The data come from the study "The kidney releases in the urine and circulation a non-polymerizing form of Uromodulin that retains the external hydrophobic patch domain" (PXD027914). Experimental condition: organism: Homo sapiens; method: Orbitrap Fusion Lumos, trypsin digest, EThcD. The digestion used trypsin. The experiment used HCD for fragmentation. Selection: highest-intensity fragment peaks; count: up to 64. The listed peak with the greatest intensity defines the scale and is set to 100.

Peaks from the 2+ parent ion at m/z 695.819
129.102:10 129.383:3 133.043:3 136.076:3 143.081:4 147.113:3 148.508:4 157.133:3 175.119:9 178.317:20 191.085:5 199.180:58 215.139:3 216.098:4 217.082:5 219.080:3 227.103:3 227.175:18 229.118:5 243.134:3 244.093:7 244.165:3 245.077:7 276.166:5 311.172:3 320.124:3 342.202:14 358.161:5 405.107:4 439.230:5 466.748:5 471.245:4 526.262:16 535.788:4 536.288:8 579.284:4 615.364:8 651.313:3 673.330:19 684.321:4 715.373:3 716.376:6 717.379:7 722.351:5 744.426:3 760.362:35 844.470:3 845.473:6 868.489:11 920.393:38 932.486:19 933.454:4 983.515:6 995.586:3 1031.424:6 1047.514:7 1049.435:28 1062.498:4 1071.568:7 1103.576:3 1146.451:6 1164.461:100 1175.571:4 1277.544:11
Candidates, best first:
1. LLDEC[Carbamidomethyl]SFSYTR, probability 85%
2. LIDEC[Carbamidomethyl]SFSYTR, probability 10%
Mass alone cannot separate the I and L versions.
Modifications: carbamidomethylation on C5
Calculated mass: 1389.6235 Da
Measured neutral mass: 1389.623 Da
Fragment annotation (best match):
y1 175.119
y2 276.166
y3 439.230
y4 526.262
y5 673.330
y6 760.362
y7 920.393
y8 1049.435
y9 1164.461
y10 1277.544
b2 227.175
b3 342.202
b4 471.245
y8-18 1031.424
y9-18 1146.451
a2 199.180
int. DE-28 217.082
int. LD 229.118
int. DE 245.077
int. LDE 358.161
int. DEC[Carbamidomethyl] 405.107
immonium C(cam) 133.043
immonium Y 136.076